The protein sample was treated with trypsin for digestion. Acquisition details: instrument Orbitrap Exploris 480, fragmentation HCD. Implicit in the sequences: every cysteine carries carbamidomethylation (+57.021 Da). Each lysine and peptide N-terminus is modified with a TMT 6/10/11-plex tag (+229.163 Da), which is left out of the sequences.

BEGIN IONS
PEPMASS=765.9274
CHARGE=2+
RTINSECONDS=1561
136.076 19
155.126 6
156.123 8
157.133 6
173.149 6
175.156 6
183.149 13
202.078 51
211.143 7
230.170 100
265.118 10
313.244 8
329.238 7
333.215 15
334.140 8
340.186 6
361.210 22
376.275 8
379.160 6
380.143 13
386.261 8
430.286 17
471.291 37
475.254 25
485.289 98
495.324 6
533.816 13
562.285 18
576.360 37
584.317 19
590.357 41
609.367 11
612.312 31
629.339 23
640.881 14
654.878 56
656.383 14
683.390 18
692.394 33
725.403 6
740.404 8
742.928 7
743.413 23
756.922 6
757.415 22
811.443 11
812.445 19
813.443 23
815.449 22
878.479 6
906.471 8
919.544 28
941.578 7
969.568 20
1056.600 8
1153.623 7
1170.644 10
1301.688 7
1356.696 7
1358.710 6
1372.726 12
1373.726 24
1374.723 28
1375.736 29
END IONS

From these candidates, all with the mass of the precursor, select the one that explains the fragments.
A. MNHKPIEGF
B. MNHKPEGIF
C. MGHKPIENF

It's A: MNHKPIEGF.

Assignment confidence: 99%
Identified fragments: 230.170 whole tag, 333.215 a1, 334.140 y3-H2O, 340.186 int PIE, 361.210 b1, 475.254 b2, 485.289 b4++, 533.816 b5++, 562.285 y5, 584.317 a3, 590.357 b6++, 609.367 int NHK, 612.312 b3, 654.878 b7++, 683.390 b8++, 756.922 parent-H2O++, 757.415 parent-NH3++, 919.544 y6, 941.578 a4, 969.568 b4, 1056.600 y7, 1153.623 y8-NH3, 1170.644 y8